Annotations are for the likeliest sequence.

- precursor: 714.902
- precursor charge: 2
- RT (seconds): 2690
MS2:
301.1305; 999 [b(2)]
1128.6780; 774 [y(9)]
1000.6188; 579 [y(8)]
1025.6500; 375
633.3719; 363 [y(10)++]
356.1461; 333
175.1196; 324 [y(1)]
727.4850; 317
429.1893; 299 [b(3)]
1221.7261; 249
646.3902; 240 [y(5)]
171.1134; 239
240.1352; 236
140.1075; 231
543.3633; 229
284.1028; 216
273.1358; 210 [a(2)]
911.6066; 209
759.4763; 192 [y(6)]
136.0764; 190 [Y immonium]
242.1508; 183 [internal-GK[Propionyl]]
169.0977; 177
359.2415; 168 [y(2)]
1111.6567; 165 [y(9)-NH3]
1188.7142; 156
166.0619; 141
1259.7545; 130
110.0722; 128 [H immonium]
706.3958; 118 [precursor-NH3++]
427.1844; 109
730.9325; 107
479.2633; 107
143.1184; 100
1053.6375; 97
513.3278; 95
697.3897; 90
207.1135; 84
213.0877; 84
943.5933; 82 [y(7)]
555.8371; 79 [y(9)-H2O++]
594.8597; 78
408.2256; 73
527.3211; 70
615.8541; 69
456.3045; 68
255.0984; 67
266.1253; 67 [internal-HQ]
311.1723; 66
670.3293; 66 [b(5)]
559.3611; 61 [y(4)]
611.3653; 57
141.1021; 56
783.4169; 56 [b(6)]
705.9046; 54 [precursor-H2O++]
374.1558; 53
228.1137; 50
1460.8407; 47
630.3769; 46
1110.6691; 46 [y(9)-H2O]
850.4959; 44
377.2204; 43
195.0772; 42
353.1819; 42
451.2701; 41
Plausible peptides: {"YHQGK[Propionyl]ISSLK[Propionyl]R": "90%"}
Modifications: propionylation on K5 and propionylation on K10 | Calculated mass: 1427.7885 Da | Share of listed intensity explained: 52% | Bonds covered: 9 of 10 | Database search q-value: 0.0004 | Taxon: Homo sapiens | Precursor neutral mass: 1427.789 Da | Residues the ladder does not order: S8-L9

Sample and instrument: Species: Homo sapiens. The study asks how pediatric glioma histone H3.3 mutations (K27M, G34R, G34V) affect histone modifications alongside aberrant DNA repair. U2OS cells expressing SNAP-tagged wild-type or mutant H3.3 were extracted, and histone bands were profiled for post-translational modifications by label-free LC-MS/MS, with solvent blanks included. Conditions of this sample: strain: U2OS; material: cells (histone gel bands from total extract). Digestion protease: trypsin. Which instrument and fragmentation? Q Exactive HF and HCD.